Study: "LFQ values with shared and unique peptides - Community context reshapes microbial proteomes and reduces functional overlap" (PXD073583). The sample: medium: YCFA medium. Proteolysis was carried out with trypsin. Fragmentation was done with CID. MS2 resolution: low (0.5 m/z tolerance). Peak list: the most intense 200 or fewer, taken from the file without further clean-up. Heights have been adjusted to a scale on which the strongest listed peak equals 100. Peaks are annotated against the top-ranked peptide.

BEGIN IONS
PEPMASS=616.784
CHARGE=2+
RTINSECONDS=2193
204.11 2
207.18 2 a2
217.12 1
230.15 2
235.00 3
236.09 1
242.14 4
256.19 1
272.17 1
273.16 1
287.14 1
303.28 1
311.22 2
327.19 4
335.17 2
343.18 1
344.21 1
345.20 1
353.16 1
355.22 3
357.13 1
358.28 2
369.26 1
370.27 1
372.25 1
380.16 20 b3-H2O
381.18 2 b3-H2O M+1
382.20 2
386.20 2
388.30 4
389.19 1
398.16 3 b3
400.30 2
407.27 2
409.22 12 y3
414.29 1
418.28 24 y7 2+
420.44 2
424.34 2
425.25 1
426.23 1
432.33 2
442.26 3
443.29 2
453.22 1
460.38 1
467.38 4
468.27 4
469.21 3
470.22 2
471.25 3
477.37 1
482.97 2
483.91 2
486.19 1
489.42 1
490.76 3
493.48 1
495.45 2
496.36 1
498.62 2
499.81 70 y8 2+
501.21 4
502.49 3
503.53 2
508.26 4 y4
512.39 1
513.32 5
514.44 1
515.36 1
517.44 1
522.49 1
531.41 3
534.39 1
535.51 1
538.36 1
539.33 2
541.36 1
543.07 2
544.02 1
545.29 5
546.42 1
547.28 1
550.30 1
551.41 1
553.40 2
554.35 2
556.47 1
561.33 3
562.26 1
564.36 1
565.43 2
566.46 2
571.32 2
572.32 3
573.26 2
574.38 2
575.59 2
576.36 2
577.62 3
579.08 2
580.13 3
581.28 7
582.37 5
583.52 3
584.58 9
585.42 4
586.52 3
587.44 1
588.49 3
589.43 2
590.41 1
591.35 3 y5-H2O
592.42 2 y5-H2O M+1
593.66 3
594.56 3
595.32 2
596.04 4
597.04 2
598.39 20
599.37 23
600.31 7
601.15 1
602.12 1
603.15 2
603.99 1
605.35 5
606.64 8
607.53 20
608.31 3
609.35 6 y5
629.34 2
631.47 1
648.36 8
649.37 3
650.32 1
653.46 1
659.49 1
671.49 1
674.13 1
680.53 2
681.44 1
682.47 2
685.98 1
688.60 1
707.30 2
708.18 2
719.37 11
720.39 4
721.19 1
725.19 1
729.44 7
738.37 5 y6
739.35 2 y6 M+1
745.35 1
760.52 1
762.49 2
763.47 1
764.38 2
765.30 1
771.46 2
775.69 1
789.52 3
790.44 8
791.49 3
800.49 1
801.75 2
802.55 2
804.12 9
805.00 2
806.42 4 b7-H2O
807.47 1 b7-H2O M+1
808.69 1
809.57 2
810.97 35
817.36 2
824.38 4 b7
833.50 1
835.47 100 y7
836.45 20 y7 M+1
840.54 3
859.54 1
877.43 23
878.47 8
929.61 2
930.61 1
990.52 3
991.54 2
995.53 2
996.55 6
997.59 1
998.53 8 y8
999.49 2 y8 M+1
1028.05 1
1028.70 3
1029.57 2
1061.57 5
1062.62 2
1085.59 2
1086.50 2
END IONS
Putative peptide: FSYPETVSM(ox)R 99%
PTMs: oxidation on M9; Calculated mass: 1231.5543 Da; Matched intensity: 36%; Bonds covered: 6 of 9; Source protein: Acetolactate synthase (SAMN02745229_03603, A0A1M6DX04); Location: 169-178; Species: Butyrivibrio fibrisolvens; Precursor neutral mass: 1231.553 Da; Residues whose order the peaks leave open: F1-S2, S8-R10